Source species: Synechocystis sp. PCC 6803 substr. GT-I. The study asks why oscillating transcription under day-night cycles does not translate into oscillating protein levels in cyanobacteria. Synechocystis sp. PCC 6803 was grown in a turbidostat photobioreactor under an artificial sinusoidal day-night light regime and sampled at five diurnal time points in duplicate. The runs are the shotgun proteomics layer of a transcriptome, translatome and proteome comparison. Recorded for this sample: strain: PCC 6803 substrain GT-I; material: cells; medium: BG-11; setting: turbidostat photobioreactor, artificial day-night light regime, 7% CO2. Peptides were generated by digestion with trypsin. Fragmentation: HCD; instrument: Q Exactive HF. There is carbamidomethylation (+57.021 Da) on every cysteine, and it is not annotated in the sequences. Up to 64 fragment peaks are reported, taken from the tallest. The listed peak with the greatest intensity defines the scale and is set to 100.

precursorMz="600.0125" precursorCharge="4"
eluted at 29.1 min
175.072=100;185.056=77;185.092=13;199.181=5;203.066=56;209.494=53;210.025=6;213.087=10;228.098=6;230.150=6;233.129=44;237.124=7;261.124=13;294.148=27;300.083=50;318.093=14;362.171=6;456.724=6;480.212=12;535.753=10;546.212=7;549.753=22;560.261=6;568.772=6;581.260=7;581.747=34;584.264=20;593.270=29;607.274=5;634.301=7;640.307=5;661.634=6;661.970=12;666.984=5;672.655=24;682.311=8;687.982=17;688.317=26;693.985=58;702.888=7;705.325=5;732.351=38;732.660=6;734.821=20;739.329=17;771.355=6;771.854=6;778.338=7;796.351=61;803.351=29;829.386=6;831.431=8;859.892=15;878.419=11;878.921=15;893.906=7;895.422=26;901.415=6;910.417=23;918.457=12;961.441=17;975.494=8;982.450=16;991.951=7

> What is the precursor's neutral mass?
2396.021 Da, found by subtracting 1.00728 from the m/z and multiplying the difference by 4.

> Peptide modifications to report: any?
Yes. To be listed: oxidation on M21.

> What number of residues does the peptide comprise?
Residue count: 22.

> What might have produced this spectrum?
DSDPYTLHYADHSVGGTTGEM[Oxidation]K (0.99)

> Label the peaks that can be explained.
175.072 = a2, 185.056 = b2-H2O, 185.092 = int DP-CO, 203.066 = b2, 213.087 = int DP, 230.150 = y2-CH4SO, 233.129 = int PY-CO, 261.124 = int PY, 294.148 = y2, 300.083 = b3-H2O, 318.093 = b3, 362.171 = int PYT, 480.212 = y4, 560.261 = y11 2+, 581.260 = y5, 661.634 = y18 3+, 661.970 = y18 3+ 13C, 682.311 = y6, 693.985 = y19 3+, 732.351 = y8-CH4SO, 734.821 = y14 2+, 739.329 = y7, 771.355 = y15-CH4SO 2+, 771.854 = y15-CH4SO 2+ 13C, 778.338 = y8-H2O, 796.351 = y8, 803.351 = y15 2+, 859.892 = y16 2+, 878.419 = y17-CH4SO 2+, 878.921 = y17-CH4SO 2+ 13C, 895.422 = y9, 901.415 = y17-H2O 2+, 910.417 = y17 2+, 918.457 = y10-CH4SO, 982.450 = y10, 991.951 = y18 2+

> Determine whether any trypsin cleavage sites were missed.
Missed sites: 0.

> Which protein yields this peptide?
Geranylgeranyl diphosphate reductase (chlP, Q55087), residues 126 to 147.

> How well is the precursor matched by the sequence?
Calculated m/z: 600.0129; error: -0.7 ppm.

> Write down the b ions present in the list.
b2 and b3.